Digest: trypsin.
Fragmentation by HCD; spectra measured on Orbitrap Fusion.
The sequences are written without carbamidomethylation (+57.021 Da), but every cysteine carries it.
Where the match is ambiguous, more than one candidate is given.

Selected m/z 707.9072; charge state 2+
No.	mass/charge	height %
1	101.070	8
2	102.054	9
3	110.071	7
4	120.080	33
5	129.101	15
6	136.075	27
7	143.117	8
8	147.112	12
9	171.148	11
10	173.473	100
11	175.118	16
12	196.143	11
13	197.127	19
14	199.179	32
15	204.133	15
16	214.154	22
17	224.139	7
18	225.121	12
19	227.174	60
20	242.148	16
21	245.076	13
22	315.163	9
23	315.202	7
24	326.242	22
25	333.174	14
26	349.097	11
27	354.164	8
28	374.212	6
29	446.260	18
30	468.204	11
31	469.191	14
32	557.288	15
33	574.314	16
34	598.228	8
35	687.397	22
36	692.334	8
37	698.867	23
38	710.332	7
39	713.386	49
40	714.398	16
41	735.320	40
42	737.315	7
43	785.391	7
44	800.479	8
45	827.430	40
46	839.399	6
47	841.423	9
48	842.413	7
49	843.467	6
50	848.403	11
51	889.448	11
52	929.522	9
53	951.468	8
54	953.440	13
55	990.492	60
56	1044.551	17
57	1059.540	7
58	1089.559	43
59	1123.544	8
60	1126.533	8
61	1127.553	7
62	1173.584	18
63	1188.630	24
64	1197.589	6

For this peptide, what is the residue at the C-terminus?
Arginine [R].

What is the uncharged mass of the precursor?
The expression (m/z − 1.00728) × 2 evaluates to 1413.800 Da.

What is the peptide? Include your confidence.
1. LLVVYNPIEQAR [99%]

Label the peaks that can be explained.
101.07 immonium Q
102.05 immonium E
136.08 immonium Y
175.12 y1
199.18 a2
227.17 b2
326.24 b3
374.21 y3
713.39 y6
827.43 y7
990.49 y8
1089.56 y9
1188.63 y10

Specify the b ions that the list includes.
b2 and b3.

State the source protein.
mannosyl-oligosaccharide 1,3-1,6-alpha-mannosidase (ROHU_026817, A0A498MKN3), residues 565 to 576.

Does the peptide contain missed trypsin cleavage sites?
Missed sites: 0.